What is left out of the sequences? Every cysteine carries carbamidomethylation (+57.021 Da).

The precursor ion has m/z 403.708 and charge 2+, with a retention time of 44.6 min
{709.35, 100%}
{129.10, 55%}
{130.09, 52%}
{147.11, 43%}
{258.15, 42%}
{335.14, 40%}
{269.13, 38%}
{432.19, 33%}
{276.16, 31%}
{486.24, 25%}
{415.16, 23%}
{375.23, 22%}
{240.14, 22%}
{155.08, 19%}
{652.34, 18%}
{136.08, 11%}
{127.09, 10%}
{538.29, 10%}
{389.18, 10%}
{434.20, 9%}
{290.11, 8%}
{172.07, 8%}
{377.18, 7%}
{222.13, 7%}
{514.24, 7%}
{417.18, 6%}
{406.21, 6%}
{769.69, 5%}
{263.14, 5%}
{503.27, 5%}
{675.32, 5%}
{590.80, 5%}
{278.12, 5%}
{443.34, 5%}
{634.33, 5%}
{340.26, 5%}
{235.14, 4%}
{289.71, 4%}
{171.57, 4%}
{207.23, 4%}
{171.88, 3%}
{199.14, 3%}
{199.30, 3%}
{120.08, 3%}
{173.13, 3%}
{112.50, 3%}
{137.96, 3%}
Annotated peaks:
  147.11 y1+
  276.16 y2+
  375.23 y3+
  538.29 y4+
  652.34 y5+
  709.35 y6+
  155.08 b2+
  269.13 b3+
  432.19 b4+
  129.10 y1-H2O+
  130.09 y1-NH3+
  258.15 y2-H2O+
  634.33 y5-H2O+
  415.16 b4-NH3+
  514.24 b5-NH3+
  127.09 a2+
  172.07 internal-GN
  235.14 internal-YV-CO
  263.14 internal-YV
  278.12 internal-NY
  335.14 internal-GNY
  377.18 internal-NYV
  434.20 internal-GNYV
  136.08 imm Y
Peptide call: PGNYVEK
Posterior probability: 0.99
Mods: none; Chemical formula: C36H55N9O12; Calculated monoisotopic mass: 805.3970 Da; Protein match: Unconventional myosin-If (MYO1F, O00160); Position in protein: 1091-1097; Observed mass: 805.401 Da; Residues whose order the peaks leave open: none

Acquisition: The sample was taken from Homo sapiens. Precursors were fragmented using HCD.